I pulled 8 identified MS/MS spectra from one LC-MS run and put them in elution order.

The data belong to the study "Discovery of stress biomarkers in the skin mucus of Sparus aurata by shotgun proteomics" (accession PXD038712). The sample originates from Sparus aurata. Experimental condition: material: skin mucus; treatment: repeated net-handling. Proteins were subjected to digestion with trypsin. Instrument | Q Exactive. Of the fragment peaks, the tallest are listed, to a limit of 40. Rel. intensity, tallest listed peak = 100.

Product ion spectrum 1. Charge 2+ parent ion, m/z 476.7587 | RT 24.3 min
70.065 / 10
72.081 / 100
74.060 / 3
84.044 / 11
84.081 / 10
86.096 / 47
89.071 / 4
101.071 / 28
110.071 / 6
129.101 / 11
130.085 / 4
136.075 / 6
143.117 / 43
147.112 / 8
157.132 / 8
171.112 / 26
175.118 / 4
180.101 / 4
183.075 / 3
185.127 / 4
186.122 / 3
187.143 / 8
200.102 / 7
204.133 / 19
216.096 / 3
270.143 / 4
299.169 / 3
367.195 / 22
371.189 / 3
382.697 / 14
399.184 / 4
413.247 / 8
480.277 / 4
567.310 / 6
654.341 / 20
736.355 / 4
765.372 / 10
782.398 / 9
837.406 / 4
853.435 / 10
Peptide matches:
- VAQSSLYGK - 99%
Modifications: none | Elemental formula: C42H69N11O14 | Cleavages seen: 8 of 8 | Precursor neutral mass: 951.503 Da
Peak labels:
70.065 / 10 [?]
72.081 / 100 [V immonium]
74.060 / 3 [?]
84.044 / 11 [Q-17 immonium]
84.081 / 10 [K-17 immonium]
86.096 / 47 [L/I immonium]
89.071 / 4 [?]
101.071 / 28 [Q immonium]
110.071 / 6 [?]
129.101 / 11 [y1-18]
130.085 / 4 [y1-17]
136.075 / 6 [Y immonium]
143.117 / 43 [a2]
147.112 / 8 [y1]
157.132 / 8 [?]
171.112 / 26 [b2]
175.118 / 4 [?]
180.101 / 4 [?]
183.075 / 3 [?]
185.127 / 4 [?]
186.122 / 3 [y2-18]
187.143 / 8 [?]
200.102 / 7 [int. AQ]
204.133 / 19 [y2]
216.096 / 3 [int. QS]
270.143 / 4 [?]
299.169 / 3 [b3]
367.195 / 22 [y3]
371.189 / 3 [?]
382.697 / 14 [y7-18^2]
399.184 / 4 [?]
413.247 / 8 [?]
480.277 / 4 [y4]
567.310 / 6 [y5]
654.341 / 20 [y6]
736.355 / 4 [?]
765.372 / 10 [y7-17]
782.398 / 9 [y7]
837.406 / 4 [?]
853.435 / 10 [y8]

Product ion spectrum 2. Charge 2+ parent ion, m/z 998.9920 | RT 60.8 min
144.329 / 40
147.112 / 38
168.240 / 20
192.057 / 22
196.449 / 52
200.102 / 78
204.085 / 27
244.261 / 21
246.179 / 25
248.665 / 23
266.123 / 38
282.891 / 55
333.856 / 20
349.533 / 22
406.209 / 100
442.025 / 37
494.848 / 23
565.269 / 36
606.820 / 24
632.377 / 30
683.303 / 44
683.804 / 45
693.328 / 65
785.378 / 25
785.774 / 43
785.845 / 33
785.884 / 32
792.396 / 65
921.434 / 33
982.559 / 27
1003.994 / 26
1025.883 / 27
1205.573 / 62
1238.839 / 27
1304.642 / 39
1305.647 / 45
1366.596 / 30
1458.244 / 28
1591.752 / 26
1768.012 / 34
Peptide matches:
- AQVEHQVETNNDLLC[Carbamidomethyl]VK - 99%
Modifications: carbamidomethylation on C15 | Elemental formula: C83H137N25O30S | Cleavages seen: 10 of 16 | Precursor neutral mass: 1995.969 Da
Peak labels:
144.329 / 40 [?]
147.112 / 38 [y1]
168.240 / 20 [?]
192.057 / 22 [?]
196.449 / 52 [?]
200.102 / 78 [b2]
204.085 / 27 [?]
244.261 / 21 [?]
246.179 / 25 [y2]
248.665 / 23 [?]
266.123 / 38 [int. HQ]
282.891 / 55 [?]
333.856 / 20 [?]
349.533 / 22 [?]
406.209 / 100 [y3]
442.025 / 37 [?]
494.848 / 23 [?]
565.269 / 36 [b5]
606.820 / 24 [?]
632.377 / 30 [y5]
683.303 / 44 [b12^2]
683.804 / 45 [b12^2 13C]
693.328 / 65 [b6]
785.378 / 25 [y13^2]
785.774 / 43 [?]
785.845 / 33 [?]
785.884 / 32 [y13^2 13C]
792.396 / 65 [b7]
921.434 / 33 [b8]
982.559 / 27 [?]
1003.994 / 26 [?]
1025.883 / 27 [?]
1205.573 / 62 [y10]
1238.839 / 27 [?]
1304.642 / 39 [y11]
1305.647 / 45 [y11 13C]
1366.596 / 30 [?]
1458.244 / 28 [?]
1591.752 / 26 [b14]
1768.012 / 34 [?]

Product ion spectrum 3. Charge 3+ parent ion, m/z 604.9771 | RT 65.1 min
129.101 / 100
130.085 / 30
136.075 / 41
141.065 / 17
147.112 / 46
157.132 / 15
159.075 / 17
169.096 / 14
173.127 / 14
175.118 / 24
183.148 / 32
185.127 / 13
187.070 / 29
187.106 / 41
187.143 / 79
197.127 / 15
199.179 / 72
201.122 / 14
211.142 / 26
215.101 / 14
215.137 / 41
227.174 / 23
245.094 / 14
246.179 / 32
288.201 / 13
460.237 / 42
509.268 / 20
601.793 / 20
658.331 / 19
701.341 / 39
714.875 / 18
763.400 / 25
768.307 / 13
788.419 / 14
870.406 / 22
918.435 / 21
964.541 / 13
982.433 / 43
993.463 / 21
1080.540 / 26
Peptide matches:
- ADTPLLNC[Carbamidomethyl]VKPDQDVK - 99%
Modifications: carbamidomethylation on C8 | Elemental formula: C77H129N21O27S | Cleavages seen: 8 of 15 | Precursor neutral mass: 1811.909 Da
Peak labels:
129.101 / 100 [y1-18]
130.085 / 30 [y1-17]
136.075 / 41 [?]
141.065 / 17 [?]
147.112 / 46 [y1]
157.132 / 15 [?]
159.075 / 17 [a2]
169.096 / 14 [?]
173.127 / 14 [?]
175.118 / 24 [?]
183.148 / 32 [?]
185.127 / 13 [?]
187.070 / 29 [b2]
187.106 / 41 [?]
187.143 / 79 [?]
197.127 / 15 [?]
199.179 / 72 [?]
201.122 / 14 [?]
211.142 / 26 [?]
215.101 / 14 [?]
215.137 / 41 [?]
227.174 / 23 [?]
245.094 / 14 [?]
246.179 / 32 [y2]
288.201 / 13 [?]
460.237 / 42 [?]
509.268 / 20 [y13^3]
601.793 / 20 [y10^2]
658.331 / 19 [y11^2]
701.341 / 39 [y6]
714.875 / 18 [y12^2]
763.400 / 25 [y13^2]
768.307 / 13 [?]
788.419 / 14 [?]
870.406 / 22 [?]
918.435 / 21 [?]
964.541 / 13 [?]
982.433 / 43 [?]
993.463 / 21 [?]
1080.540 / 26 [?]

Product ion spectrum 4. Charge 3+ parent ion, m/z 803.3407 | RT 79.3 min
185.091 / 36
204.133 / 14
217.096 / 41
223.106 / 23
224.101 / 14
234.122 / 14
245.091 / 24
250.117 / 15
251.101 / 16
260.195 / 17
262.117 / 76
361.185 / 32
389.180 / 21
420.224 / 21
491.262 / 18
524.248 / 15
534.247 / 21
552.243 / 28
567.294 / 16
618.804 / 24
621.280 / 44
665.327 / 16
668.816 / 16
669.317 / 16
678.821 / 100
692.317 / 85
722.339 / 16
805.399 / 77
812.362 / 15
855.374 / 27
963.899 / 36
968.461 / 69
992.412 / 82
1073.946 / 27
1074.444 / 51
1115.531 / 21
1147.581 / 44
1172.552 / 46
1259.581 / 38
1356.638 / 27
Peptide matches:
- FNYGGC[Carbamidomethyl]SGNDNRFDSPEAC[Carbamidomethyl]IK - 90%
Modifications: carbamidomethylation on C6 and carbamidomethylation on C19 | Elemental formula: C100H146N30O36S2 | Cleavages seen: 8 of 20 | Precursor neutral mass: 2407.000 Da
Peak labels:
185.091 / 36 [?]
204.133 / 14 [?]
217.096 / 41 [?]
223.106 / 23 [?]
224.101 / 14 [?]
234.122 / 14 [a2]
245.091 / 24 [b2-17]
250.117 / 15 [?]
251.101 / 16 [?]
260.195 / 17 [y2]
262.117 / 76 [b2]
361.185 / 32 [?]
389.180 / 21 [?]
420.224 / 21 [y3]
491.262 / 18 [y4]
524.248 / 15 [?]
534.247 / 21 [?]
552.243 / 28 [?]
567.294 / 16 [?]
618.804 / 24 [?]
621.280 / 44 [?]
665.327 / 16 [?]
668.816 / 16 [y11^2]
669.317 / 16 [y11^2 13C]
678.821 / 100 [?]
692.317 / 85 [?]
722.339 / 16 [?]
805.399 / 77 [?]
812.362 / 15 [?]
855.374 / 27 [y15^2]
963.899 / 36 [y17^2]
968.461 / 69 [?]
992.412 / 82 [y18^2]
1073.946 / 27 [y19^2]
1074.444 / 51 [y19^2 13C]
1115.531 / 21 [?]
1147.581 / 44 [?]
1172.552 / 46 [?]
1259.581 / 38 [?]
1356.638 / 27 [?]
Probable second peptide in the scan: YSPSGFYIASGDASGK, charge 2, m/z 803.87; its peaks: y2 204.133, b2 251.101, y6 534.247, y7 621.280, y8 692.317, y9 805.399, y10 968.461, y11 1115.531, y12 1172.552, y13 1259.581, y14 1356.638

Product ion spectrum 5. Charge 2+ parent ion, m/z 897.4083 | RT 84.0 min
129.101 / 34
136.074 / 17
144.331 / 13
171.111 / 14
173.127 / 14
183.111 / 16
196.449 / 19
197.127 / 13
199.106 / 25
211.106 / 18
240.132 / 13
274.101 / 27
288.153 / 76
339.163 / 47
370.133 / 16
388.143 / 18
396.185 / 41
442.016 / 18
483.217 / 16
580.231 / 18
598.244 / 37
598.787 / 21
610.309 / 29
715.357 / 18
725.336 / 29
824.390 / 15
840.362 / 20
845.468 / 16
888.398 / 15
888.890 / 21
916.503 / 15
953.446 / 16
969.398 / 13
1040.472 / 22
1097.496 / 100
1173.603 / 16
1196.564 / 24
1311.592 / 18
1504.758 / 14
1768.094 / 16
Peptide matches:
- [Gln->pyro-Glu]-QVQGSDVGSIDDFC[Carbamidomethyl]RK - 99%
Modifications: cyclisation to pyroglutamate on the N-terminus and carbamidomethylation on C14 | Elemental formula: C74H116N22O28S | Cleavages seen: 11 of 15 | Precursor neutral mass: 1792.802 Da
Peak labels:
129.101 / 34 [y1-18]
136.074 / 17 [?]
144.331 / 13 [?]
171.111 / 14 [?]
173.127 / 14 [?]
183.111 / 16 [a2]
196.449 / 19 [?]
197.127 / 13 [?]
199.106 / 25 [?]
211.106 / 18 [b2]
240.132 / 13 [?]
274.101 / 27 [?]
288.153 / 76 [?]
339.163 / 47 [b3]
370.133 / 16 [?]
388.143 / 18 [int. QGSD]
396.185 / 41 [b4]
442.016 / 18 [?]
483.217 / 16 [b5]
580.231 / 18 [b6-18]
598.244 / 37 [b6]
598.787 / 21 [y10^2]
610.309 / 29 [y4]
715.357 / 18 [?]
725.336 / 29 [y5]
824.390 / 15 [?]
840.362 / 20 [y6]
845.468 / 16 [?]
888.398 / 15 [precursor-18^2]
888.890 / 21 [precursor-17^2]
916.503 / 15 [?]
953.446 / 16 [y7]
969.398 / 13 [?]
1040.472 / 22 [y8]
1097.496 / 100 [y9]
1173.603 / 16 [?]
1196.564 / 24 [y10]
1311.592 / 18 [y11]
1504.758 / 14 [?]
1768.094 / 16 [?]

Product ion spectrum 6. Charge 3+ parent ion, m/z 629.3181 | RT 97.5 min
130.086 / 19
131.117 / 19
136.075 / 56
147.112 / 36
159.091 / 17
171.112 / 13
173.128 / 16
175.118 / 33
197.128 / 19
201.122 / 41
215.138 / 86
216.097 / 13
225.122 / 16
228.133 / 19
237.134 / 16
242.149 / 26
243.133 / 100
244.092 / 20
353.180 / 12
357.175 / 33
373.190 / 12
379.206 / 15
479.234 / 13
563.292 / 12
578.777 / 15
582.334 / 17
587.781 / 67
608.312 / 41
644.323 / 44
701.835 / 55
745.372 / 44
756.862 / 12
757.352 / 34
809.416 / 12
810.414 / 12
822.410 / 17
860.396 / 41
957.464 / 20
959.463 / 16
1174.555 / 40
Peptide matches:
- LELQDIGGTVDHGTAFGR - 99%
Modifications: none | Elemental formula: C81H128N24O28 | Cleavages seen: 10 of 17 | Precursor neutral mass: 1884.932 Da
Peak labels:
130.086 / 19 [?]
131.117 / 19 [?]
136.075 / 56 [?]
147.112 / 36 [?]
159.091 / 17 [?]
171.112 / 13 [int. IG]
173.128 / 16 [int. TV-28]
175.118 / 33 [y1]
197.128 / 19 [?]
201.122 / 41 [int. TV]
215.138 / 86 [a2]
216.097 / 13 [int. GGT]
225.122 / 16 [b2-18]
228.133 / 19 [int. IGG]
237.134 / 16 [?]
242.149 / 26 [int. LQ]
243.133 / 100 [b2]
244.092 / 20 [int. QD]
353.180 / 12 [?]
357.175 / 33 [int. LQD]
373.190 / 12 [y7^2]
379.206 / 15 [y3]
479.234 / 13 [?]
563.292 / 12 [?]
578.777 / 15 [y12-18^2]
582.334 / 17 [?]
587.781 / 67 [y12^2]
608.312 / 41 [y6]
644.323 / 44 [y13^2]
701.835 / 55 [y14^2]
745.372 / 44 [y7]
756.862 / 12 [y15-18^2]
757.352 / 34 [y15-17^2]
809.416 / 12 [?]
810.414 / 12 [?]
822.410 / 17 [y16^2]
860.396 / 41 [y8]
957.464 / 20 [?]
959.463 / 16 [y9]
1174.555 / 40 [y12]

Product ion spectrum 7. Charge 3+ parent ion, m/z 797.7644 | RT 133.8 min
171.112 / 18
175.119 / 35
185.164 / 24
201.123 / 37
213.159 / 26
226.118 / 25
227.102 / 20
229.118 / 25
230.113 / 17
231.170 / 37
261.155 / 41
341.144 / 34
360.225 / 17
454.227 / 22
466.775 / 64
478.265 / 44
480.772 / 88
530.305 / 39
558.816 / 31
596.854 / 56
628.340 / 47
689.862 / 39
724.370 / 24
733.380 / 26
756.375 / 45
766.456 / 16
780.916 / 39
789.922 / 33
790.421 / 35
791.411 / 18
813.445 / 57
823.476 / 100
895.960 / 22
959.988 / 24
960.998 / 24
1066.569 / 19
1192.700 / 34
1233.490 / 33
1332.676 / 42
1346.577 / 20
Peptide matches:
- GARPLSLAGHVGFDSLPDQLVNK - 99%
Modifications: none | Elemental formula: C106H171N31O32 | Cleavages seen: 12 of 22 | Precursor neutral mass: 2390.271 Da
Peak labels:
171.112 / 18 [?]
175.119 / 35 [?]
185.164 / 24 [int. LV-28]
201.123 / 37 [int. LS]
213.159 / 26 [int. LV]
226.118 / 25 [?]
227.102 / 20 [?]
229.118 / 25 [?]
230.113 / 17 [?]
231.170 / 37 [?]
261.155 / 41 [y2]
341.144 / 34 [int. PDQ]
360.225 / 17 [y3]
454.227 / 22 [int. LPDQ]
466.775 / 64 [?]
478.265 / 44 [?]
480.772 / 88 [b10^2]
530.305 / 39 [b11^2]
558.816 / 31 [b12^2]
596.854 / 56 [?]
628.340 / 47 [?]
689.862 / 39 [b14^2]
724.370 / 24 [b15-18^2]
733.380 / 26 [b15^2]
756.375 / 45 [?]
766.456 / 16 [b8]
780.916 / 39 [b16-18^2]
789.922 / 33 [b16^2]
790.421 / 35 [b16^2 13C]
791.411 / 18 [?]
813.445 / 57 [y7]
823.476 / 100 [b9]
895.960 / 22 [b18^2]
959.988 / 24 [b19^2]
960.998 / 24 [?]
1066.569 / 19 [?]
1192.700 / 34 [?]
1233.490 / 33 [?]
1332.676 / 42 [y12]
1346.577 / 20 [?]

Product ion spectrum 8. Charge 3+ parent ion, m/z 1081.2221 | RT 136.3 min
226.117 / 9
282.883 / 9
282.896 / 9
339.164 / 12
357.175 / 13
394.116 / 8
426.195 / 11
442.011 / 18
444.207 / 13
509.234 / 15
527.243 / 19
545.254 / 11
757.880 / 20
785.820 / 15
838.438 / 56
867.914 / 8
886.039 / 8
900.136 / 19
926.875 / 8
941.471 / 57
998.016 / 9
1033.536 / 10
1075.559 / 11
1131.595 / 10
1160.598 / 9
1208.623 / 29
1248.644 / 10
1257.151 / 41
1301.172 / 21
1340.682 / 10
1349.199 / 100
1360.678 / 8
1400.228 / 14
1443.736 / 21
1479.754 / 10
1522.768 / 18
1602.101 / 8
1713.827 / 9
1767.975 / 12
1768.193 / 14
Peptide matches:
- TPSASTPSPPGPVAIPGGGVPLNMREVEELER - 90%
Modifications: none | Elemental formula: C140H229N39O47S | Cleavages seen: 10 of 31 | Precursor neutral mass: 3240.644 Da
Peak labels:
226.117 / 9 [?]
282.883 / 9 [?]
282.896 / 9 [?]
339.164 / 12 [b4-18]
357.175 / 13 [b4]
394.116 / 8 [?]
426.195 / 11 [b5-18]
442.011 / 18 [?]
444.207 / 13 [b5]
509.234 / 15 [?]
527.243 / 19 [b6-18]
545.254 / 11 [b6]
757.880 / 20 [y12^2]
785.820 / 15 [?]
838.438 / 56 [?]
867.914 / 8 [?]
886.039 / 8 [?]
900.136 / 19 [?]
926.875 / 8 [?]
941.471 / 57 [y17^2]
998.016 / 9 [y18^2]
1033.536 / 10 [y19^2]
1075.559 / 11 [?]
1131.595 / 10 [y21^2]
1160.598 / 9 [?]
1208.623 / 29 [y23^2]
1248.644 / 10 [y24-17^2]
1257.151 / 41 [y24^2]
1301.172 / 21 [?]
1340.682 / 10 [y26-17^2]
1349.199 / 100 [y26^2]
1360.678 / 8 [?]
1400.228 / 14 [?]
1443.736 / 21 [?]
1479.754 / 10 [?]
1522.768 / 18 [?]
1602.101 / 8 [?]
1713.827 / 9 [?]
1767.975 / 12 [?]
1768.193 / 14 [?]